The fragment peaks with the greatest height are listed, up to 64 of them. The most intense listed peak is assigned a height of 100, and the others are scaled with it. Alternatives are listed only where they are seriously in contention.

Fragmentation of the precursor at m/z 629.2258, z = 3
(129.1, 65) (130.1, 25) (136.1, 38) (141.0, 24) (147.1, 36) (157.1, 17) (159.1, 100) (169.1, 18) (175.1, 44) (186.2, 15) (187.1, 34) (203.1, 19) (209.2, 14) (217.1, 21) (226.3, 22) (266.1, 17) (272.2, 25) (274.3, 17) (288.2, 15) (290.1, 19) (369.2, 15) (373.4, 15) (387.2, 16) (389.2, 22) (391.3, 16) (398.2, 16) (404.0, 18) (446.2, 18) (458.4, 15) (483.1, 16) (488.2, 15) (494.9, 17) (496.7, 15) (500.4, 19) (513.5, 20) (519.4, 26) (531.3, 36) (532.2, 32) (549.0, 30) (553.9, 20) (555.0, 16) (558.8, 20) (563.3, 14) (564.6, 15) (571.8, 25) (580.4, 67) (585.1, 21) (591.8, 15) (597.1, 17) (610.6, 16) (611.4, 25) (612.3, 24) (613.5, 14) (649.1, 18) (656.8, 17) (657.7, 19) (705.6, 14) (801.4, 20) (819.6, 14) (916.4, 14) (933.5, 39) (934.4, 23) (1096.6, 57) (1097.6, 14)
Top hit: DASSDSEYDS[Phospho]DDDRTK (confidence 0.98)
Mods: phosphorylation on S10
Elemental formula: C69H105N20O40P
Calculated monoisotopic mass: 1884.6535 Da
Precursor error: +1.1 ppm
Cleavages seen: 6 of 15
Protein: Eukaryotic translation initiation factor 5B (Eif5b, Q05D44)
Residues: 582-597
Organism: Mus musculus
Precursor neutral mass: 1884.656 Da
Order taken from the database: D1-A2, S4-S6, E7-D9, S10-D12, D13-T15
Peaks accounted for: 129.1 [y1-H2O], 136.1 [immonium Y], 147.1 [y1], 159.1 [a2], 169.1 [b2-H2O], 187.1 [b2], 274.3 [b3], 387.2 [y3-NH3], 519.4 [y4], 549.0 [y9-H3PO4^2], 563.3 [b6], 656.8 [y11-H3PO4^2], 801.4 [y14-H3PO4^2], 916.4 [y7]

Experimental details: Material from Mus musculus was analysed. The mass spectrometer used for acquisition was Orbitrap Fusion Lumos. Fragment tolerance: 0.5 m/z.